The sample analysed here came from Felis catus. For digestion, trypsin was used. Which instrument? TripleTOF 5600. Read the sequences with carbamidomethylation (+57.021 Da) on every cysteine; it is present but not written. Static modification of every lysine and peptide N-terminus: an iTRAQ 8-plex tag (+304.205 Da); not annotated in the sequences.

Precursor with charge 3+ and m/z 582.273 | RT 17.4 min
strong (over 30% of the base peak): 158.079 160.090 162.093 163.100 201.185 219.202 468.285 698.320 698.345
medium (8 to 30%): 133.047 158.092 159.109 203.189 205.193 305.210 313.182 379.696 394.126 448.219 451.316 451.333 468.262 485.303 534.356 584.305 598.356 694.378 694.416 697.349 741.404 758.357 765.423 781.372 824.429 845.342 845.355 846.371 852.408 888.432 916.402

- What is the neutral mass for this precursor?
  1743.797 Da, calculated as (m/z − 1.00728) × 3.

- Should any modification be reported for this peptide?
  Yes. Modification(s): oxidation on M4 and oxidation on M8.

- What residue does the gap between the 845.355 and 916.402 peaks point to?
  The residue mass of alanine (A) is 71.037, which matches the gap of 71.047.

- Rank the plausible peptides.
  YDDM(ox)AACM(ox)K
Probability: 0.99

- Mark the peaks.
  305.210 = intact tag; 379.696 = y3++; 451.316 = y1; 534.356 = y2-CH4SO; 598.356 = y2; 698.320 = b3; 765.423 = y4-CH4SO; 845.355 = b4; 916.402 = b5

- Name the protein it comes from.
  14-3-3 domain-containing protein (YWHAZ, A0ABI7YC41), residues 19 to 27.

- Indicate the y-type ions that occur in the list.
  y1, y2 and y3.

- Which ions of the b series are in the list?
  b3, b4 and b5.